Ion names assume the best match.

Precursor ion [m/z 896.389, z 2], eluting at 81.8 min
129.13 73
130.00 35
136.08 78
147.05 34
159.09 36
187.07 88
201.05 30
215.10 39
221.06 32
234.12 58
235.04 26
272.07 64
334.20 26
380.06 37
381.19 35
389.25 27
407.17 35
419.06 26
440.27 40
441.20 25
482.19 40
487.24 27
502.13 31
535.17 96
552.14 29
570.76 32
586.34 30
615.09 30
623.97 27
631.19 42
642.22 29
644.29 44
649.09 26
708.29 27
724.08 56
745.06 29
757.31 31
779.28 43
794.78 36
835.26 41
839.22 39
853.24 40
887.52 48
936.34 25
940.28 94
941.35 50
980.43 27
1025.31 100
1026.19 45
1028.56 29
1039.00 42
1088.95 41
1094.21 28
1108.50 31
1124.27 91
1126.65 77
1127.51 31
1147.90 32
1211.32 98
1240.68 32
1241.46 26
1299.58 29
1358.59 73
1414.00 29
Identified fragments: 147.05: y(1) +K, 234.12: y(2) +S, 482.19: y(4) +TF, 724.08: y(6) +EL, 839.22: y(7) +D, 940.28: y(8) +T, 1126.65: y(9) +W, 1240.68: y(10) +N, 221.06: b(2) +YG, 552.14: b(5) +TDD, 129.13: y(1)-H2O, 419.06: b(4)-H2O, 649.09: b(6)-NH3, 936.34: b(8)-NH3, 887.52: p-H2O++, 159.09: imm. W, 941.35: y(8) 13C, 1127.51: y(9) 13C
Possible peptides:
- YGTDDNWTDELTFSK (near certain, 99%)
Backbone bonds with an ion: 9 of 14
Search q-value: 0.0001

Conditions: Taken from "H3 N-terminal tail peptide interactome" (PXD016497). The sample was prepared from Xenopus laevis. The digestion used trypsin. The fragmentation method was HCD, and the measurements were made on Orbitrap Fusion. Low-resolution MS/MS; allow 0.5 m/z on fragment masses.